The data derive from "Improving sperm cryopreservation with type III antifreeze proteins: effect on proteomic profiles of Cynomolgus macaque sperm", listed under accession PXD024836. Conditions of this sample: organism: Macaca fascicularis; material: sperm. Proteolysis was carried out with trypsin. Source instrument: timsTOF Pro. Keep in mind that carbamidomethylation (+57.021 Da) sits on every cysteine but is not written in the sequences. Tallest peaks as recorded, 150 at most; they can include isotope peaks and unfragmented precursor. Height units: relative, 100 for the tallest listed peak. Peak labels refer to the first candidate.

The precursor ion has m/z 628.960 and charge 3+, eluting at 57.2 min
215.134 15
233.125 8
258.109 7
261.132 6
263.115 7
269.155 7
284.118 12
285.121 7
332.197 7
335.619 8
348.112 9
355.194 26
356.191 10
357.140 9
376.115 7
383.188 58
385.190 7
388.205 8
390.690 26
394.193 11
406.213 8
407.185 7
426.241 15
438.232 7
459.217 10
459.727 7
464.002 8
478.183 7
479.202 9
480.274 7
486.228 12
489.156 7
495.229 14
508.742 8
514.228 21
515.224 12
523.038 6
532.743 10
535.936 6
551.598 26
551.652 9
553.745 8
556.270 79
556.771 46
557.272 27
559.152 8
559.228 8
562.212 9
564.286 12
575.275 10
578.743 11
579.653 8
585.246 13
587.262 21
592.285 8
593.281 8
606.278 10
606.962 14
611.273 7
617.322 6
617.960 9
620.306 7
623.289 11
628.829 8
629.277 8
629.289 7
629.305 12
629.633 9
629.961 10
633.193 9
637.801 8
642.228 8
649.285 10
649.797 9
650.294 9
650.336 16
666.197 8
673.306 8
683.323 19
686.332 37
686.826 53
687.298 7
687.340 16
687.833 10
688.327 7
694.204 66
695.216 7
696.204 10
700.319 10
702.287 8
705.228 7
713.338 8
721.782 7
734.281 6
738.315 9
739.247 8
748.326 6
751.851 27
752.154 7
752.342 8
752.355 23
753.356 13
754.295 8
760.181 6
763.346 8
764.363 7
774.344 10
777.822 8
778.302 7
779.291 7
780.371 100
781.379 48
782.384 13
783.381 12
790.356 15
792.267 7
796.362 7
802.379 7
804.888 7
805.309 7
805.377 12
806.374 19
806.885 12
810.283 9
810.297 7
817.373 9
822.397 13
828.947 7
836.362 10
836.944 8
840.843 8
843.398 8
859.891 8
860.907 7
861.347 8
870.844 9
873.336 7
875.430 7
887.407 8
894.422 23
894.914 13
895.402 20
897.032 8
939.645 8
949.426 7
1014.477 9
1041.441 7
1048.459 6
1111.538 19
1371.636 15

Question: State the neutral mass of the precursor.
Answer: In daltons, 1883.858, from (m/z − 1.00728) × 3.

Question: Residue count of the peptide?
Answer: It has 17 residues.

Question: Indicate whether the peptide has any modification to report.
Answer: No, there is none to report.

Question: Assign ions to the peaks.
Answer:
426.241 → y4+
683.323 → y6+ +PC
780.371 → y7+ +P
390.690 → y7++
459.217 → y8++ +H
1014.477 → y9+ +P
1111.538 → y10+ +P
556.270 → y10++
637.801 → y11++ +Y
1371.636 → y12+ +P
686.332 → y12++
751.851 → y13++ +M
894.422 → y16++ +ADV
284.118 → b3+ +PAD
383.188 → b4+ +V
514.228 → b5+ +M
611.273 → b6+ +P
774.344 → b7+ +Y
763.346 → y7-NH3+
355.194 → a4+
623.289 → precursor-NH3+++
495.229 → int(YPPH)
592.285 → int(PYPPH)
556.771 → y10++ isotope
557.272 → y10++ 2nd isotope
752.355 → y13++ isotope
781.379 → y7+ isotope
782.384 → y7+ 2nd isotope
783.381 → y7+ 3rd isotope

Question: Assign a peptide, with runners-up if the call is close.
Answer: PADVMPYPPHPPCPPGR
Conf.: 99%

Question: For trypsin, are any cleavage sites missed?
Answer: Zero missed sites.

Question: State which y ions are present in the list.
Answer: y4, y6, y7, y8, y9, y10, y11, y12, y13 and y16.